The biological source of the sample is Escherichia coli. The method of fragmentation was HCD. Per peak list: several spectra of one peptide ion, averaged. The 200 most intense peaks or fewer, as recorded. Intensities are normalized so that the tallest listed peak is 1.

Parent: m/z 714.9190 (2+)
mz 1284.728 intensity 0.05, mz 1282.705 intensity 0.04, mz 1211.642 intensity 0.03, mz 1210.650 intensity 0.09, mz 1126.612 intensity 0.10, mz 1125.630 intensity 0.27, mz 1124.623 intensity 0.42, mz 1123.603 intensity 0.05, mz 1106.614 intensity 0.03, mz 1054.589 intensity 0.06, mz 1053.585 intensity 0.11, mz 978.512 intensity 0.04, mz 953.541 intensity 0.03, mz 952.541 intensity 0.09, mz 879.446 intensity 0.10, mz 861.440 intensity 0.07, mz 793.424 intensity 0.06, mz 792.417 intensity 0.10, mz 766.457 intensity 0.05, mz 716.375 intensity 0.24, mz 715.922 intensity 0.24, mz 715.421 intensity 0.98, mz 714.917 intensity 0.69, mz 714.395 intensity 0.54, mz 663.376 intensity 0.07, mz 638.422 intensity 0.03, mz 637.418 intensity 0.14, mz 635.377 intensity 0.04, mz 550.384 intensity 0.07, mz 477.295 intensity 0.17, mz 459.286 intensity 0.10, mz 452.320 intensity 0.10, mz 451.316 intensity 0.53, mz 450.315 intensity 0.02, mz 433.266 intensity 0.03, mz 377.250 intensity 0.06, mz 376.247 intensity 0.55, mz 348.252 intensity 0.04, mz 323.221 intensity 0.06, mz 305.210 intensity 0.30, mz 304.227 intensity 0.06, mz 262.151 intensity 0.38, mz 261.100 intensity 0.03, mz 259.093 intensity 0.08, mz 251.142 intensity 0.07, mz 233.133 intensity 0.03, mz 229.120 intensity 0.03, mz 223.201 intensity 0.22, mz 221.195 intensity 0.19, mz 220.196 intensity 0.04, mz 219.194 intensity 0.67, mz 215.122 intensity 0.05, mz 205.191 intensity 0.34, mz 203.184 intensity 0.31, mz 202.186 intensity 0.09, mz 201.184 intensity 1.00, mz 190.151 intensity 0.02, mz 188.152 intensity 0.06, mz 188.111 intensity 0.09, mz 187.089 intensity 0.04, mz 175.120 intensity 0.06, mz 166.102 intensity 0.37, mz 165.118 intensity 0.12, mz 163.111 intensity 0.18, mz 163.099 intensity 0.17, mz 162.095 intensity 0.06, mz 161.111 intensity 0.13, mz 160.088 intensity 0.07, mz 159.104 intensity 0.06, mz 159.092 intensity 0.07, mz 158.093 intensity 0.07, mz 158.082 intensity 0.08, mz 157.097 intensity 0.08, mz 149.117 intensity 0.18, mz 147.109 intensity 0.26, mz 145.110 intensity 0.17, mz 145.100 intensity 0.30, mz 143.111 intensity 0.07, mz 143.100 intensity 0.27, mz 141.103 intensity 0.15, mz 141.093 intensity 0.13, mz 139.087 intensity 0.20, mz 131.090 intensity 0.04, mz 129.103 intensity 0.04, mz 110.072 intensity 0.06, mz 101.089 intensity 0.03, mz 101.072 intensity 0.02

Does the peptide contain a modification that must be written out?
Yes. Present: an iTRAQ 8-plex tag on the N-terminus and an iTRAQ 8-plex tag on K7.

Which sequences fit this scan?
(+304.21)-ATWESVK(+304.21)
Certainty: 99%

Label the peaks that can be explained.
ion	m/z
immonium W	159.092
intact tag	305.210
a1	348.252
b1	376.247
b1 isotope	377.250
y1	451.316
y1 isotope	452.320
b2-H2O	459.286
b2	477.295
y2	550.384
a3	635.377
y3	637.418
y3 isotope	638.422
b3	663.376
precursor 2+	714.917
precursor 2+ isotope	715.421
precursor 2+ 2nd isotope	715.922
y4	766.457
b4	792.417
b4 isotope	793.424
b5-H2O	861.440
b5	879.446
y5	952.541
y5 isotope	953.541
b6	978.512
y6	1053.585
y6 isotope	1054.589

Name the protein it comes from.
Glucans biosynthesis glucosyltransferase H (mdoH, P62517), residues 264 to 270.